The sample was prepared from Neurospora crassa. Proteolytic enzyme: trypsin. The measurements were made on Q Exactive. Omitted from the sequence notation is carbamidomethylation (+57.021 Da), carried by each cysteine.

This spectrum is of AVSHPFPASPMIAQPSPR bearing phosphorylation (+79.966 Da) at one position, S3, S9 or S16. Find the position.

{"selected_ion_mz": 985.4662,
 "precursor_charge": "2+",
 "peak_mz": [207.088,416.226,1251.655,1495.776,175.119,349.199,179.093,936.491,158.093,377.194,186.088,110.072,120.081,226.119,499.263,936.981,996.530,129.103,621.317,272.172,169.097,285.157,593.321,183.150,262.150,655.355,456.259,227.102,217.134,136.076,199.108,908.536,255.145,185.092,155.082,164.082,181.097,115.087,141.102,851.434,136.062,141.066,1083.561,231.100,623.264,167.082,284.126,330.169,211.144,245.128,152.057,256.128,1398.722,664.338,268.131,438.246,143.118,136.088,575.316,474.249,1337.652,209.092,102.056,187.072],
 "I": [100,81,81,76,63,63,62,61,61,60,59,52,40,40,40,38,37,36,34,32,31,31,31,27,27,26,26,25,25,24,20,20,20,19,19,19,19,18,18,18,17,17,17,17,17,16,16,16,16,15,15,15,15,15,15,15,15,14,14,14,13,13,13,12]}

When tested against y10 at 1083.561, y12 at 1251.655 and y14 at 1495.776, the placement at S3 holds and the placement at S9 does not. A modification at S3 accounts for y9 at 996.530, y12 at 1251.655 and y14 at 1495.776, whereas one at S16 does not. S3 is the modified position, so the peptide reads AVS(ph)HPFPASPMIAQPSPR.

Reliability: 90%
Peaks accounted for: 175.12 y1 | 272.17 y2 | 456.26 y4 | 655.36 y6 | 996.53 y9 | 1083.56 y10 | 1251.66 y12 | 1398.72 y13 | 1495.78 y14 | 158.09 y1-NH3 | 255.15 y2-NH3 | 438.25 y4-H2O | 851.43 y16-H3PO4^2 | 377.19 b4-H3PO4 | 474.25 b5-H3PO4 | 621.32 b6-H3PO4 | 143.12 a2 | 936.49 precursor-H3PO4^2 | 256.13 int. PAS | 110.07 H immonium | 120.08 F immonium